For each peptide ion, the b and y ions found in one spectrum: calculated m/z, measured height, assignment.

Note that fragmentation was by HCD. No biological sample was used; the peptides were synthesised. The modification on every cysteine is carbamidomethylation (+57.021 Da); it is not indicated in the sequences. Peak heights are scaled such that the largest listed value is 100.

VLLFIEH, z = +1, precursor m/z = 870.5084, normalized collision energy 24
156.0768[22] (y1)
213.1598[10] (b2)
285.1194[71] (y2)
326.2438[28] (b3)
398.2034[65] (y3)
473.3122[91] (b4)
545.2719[55] (y4)
586.3963[55] (b5)
658.3559[42] (y5)
715.4389[100] (b6)

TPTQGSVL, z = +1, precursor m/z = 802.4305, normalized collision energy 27
199.1077[29] (b2)
231.1703[3] (y2)
300.1554[11] (b3)
375.2238[3] (y4)
428.2140[76] (b4)
485.2354[41] (b5)
503.2824[38] (y5)
572.2675[71] (b6)
604.3301[19] (y6)
671.3359[100] (b7)
701.3828[40] (y7)

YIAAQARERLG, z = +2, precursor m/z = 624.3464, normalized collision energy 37
277.1547[100] (b2)
345.2245[27] (y3)
348.1918[45] (b3)
450.7541[9] (y8++)
474.2671[18] (y4)
486.2727[27] (y9++)
530.2883[64] (b9++)
542.8147[18] (y10++)
971.5381[36] (y9)

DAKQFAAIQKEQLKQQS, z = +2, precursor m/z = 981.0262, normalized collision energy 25
234.1084[3] (y2)
315.1663[9] (b3)
362.1670[19] (y3)
443.2249[20] (b4)
490.2620[29] (y4)
590.2933[13] (b5)
603.3461[11] (y5)
661.3304[13] (b6)
679.8568[1] (b12++)
731.4046[9] (y6)
732.3675[16] (b7)
736.3988[4] (b13++)
759.9174[2] (y13++)
800.4463[25] (b14++)
823.9467[16] (y14++)
845.4516[21] (b8)
860.4472[13] (y7)
864.4756[65] (b15++)
887.9941[16] (y15++)
923.5127[40] (y16++)
928.5049[100] (b16++)
973.5101[11] (b9)
988.5422[15] (y8)
1101.6051[8] (b10)
1116.6007[18] (y9)
1229.6848[13] (y10)
1230.6477[9] (b11)
1300.7219[11] (y11)
1358.7063[6] (b12)
1371.7590[8] (y12)
1471.7904[4] (b13)
1518.8275[1] (y13)

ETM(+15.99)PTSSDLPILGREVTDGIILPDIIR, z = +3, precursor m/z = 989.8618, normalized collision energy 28
175.1190[18] (y1)
231.0975[6] (b2)
378.1329[36] (b3)
401.2871[15] (y3)
613.3668[30] (y5)
726.4509[18] (y6)
833.9780[33] (y15++)
839.5349[30] (y7)
890.5200[12] (y16++)
995.5884[61] (y18++)
1009.6404[33] (y9)
1052.1305[30] (y19++)
1109.6439[12] (y20++)
1124.6674[6] (y10)
1153.1599[18] (y21++)
1196.6759[30] (y22++)
1225.7151[9] (y11)
1247.1998[9] (y23++)
1295.7262[100] (y24++)
1340.6912[3] (b25++)
1369.2439[21] (y25++)

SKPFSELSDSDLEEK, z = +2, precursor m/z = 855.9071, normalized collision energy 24
147.1128[3] (y1)
216.1343[19] (b2)
276.1554[7] (y2)
405.1980[2] (y3)
460.2554[1] (b4)
518.2820[5] (y4)
547.2875[1] (b5)
633.3090[1] (y5)
676.3301[3] (b6)
720.3410[4] (y6)
748.3436[100] (y13++)
789.4141[4] (b7)
812.3911[2] (y14++)
835.3680[3] (y7)
876.4462[3] (b8)
922.4000[10] (y8)
991.4731[3] (b9)
1035.4840[6] (y9)
1164.5266[4] (y10)
1193.5321[3] (b11)
1251.5587[9] (y11)
1306.6161[2] (b12)
1398.6271[4] (y12)
1435.6587[4] (b13)
1495.6798[36] (y13)
1564.7013[4] (b14)

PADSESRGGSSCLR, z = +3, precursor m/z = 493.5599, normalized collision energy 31
169.0972[8] (b2)
175.1190[2] (y1)
284.1241[4] (b3)
490.2405[15] (y9++)
554.7618[3] (y10++)
598.2778[29] (y11++)
655.7913[71] (y12++)
691.3099[100] (y13++)
736.3406[3] (y7)

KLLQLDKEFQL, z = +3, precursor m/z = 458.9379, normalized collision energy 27
132.1019[94] (y1)
260.1605[3] (y2)
355.2704[39] (b3)
390.2003[8] (y6++)
483.3289[61] (b4)
484.7924[32] (b8++)
558.3266[100] (b9++)
596.4130[26] (b5)
622.3559[28] (b10++)
664.3665[6] (y5)
711.4399[34] (b6)
779.3934[13] (y6)
839.5349[6] (b7)
892.4775[6] (y7)
968.5775[10] (b8)

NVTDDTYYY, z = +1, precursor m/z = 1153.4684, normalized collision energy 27
214.1186[60] (b2)
315.1663[22] (b3)
345.1445[25] (y2)
430.1932[29] (b4)
508.2078[8] (y3)
545.2202[29] (b5)
646.2679[100] (b6)
809.3312[73] (b7)
972.3945[35] (b8)

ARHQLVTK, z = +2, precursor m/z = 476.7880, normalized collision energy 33
147.1128[98] (y1)
228.1455[12] (b2)
247.1351[71] (b4++)
248.1605[95] (y2)
303.6772[74] (b5++)
347.2289[17] (y3)
353.2114[19] (b6++)
365.2044[15] (b3)
403.7352[15] (b7++)
460.3130[11] (y4)
493.2630[65] (b4)
606.3470[89] (b5)
705.4155[100] (b6)

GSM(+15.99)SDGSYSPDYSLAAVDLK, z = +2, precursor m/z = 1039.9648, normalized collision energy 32
147.1128[18] (y1)
260.1969[37] (y2)
292.0962[16] (b3)
375.2238[47] (y3)
379.1282[8] (b4)
474.2922[28] (y4)
494.1552[15] (b5)
545.3293[42] (y5)
616.3665[37] (y6)
638.2086[10] (b7)
729.4505[16] (y7)
816.4825[27] (y8)
888.3040[5] (b9)
979.5459[23] (y9)
1094.5729[8] (y10)
1191.6256[100] (y11)
1278.6576[61] (y12)
1441.7209[27] (y13)
1528.7529[7] (y14)
1585.7744[15] (y15)
1700.8014[7] (y16)

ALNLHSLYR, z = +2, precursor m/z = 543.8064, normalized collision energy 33
175.1190[30] (y1)
185.1284[34] (b2)
299.1714[56] (b3)
338.1823[46] (y2)
394.7243[13] (y6++)
412.2554[6] (b4)
451.2664[13] (y3)
451.7458[43] (y7++)
508.2878[21] (y8++)
538.2984[80] (y4)
549.3143[7] (b5)
636.3464[4] (b6)
675.3573[100] (y5)
788.4413[36] (y6)
902.4843[61] (y7)
912.4938[3] (b8)
1015.5684[2] (y8)

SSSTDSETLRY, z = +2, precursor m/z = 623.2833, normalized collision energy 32
175.0713[35] (b2)
182.0812[3] (y1)
262.1034[2] (b3)
338.1823[17] (y2)
451.2664[13] (y3)
478.1780[3] (b5)
492.7353[1] (y8++)
552.3140[41] (y4)
681.3566[32] (y5)
768.3887[100] (y6)
883.4156[94] (y7)
984.4633[47] (y8)
1071.4952[51] (y9)
1158.5273[3] (y10)